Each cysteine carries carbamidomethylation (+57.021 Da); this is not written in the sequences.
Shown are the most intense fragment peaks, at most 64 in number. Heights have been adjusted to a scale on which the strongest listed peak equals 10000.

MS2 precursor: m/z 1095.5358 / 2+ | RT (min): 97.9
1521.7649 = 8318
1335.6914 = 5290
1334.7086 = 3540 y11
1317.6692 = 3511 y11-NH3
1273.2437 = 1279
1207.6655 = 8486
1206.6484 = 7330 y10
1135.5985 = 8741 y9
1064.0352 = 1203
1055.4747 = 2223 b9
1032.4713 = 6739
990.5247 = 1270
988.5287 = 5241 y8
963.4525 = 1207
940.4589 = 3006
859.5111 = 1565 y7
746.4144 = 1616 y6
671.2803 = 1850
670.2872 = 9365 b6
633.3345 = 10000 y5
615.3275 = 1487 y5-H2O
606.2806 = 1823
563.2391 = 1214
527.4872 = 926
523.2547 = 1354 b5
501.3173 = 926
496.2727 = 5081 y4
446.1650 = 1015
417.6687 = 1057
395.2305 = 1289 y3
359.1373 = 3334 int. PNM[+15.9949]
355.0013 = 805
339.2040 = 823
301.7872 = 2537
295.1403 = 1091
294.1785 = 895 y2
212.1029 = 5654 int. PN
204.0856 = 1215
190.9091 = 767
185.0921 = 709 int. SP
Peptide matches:
1. [-17.0265]-QISPNM[+15.9949]WQAFELIHTTFK [99%]
PTMs: cyclisation to pyroglutamate on the N-terminus and oxidation on M6; Molecular formula: C102H148N24O28S; Backbone bonds with an ion: 12 of 17; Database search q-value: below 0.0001; Source protein: Importin N-terminal domain-containing protein (SMACR_05388, A0A8S8ZIZ8); Protein positions: 691-708; Stretches of unproven order: Q1-N5, F17-K18

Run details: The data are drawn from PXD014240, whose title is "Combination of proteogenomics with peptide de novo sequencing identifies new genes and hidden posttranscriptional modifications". Sampled organism(s): Sordaria macrospora. The proteins underwent trypsin digestion.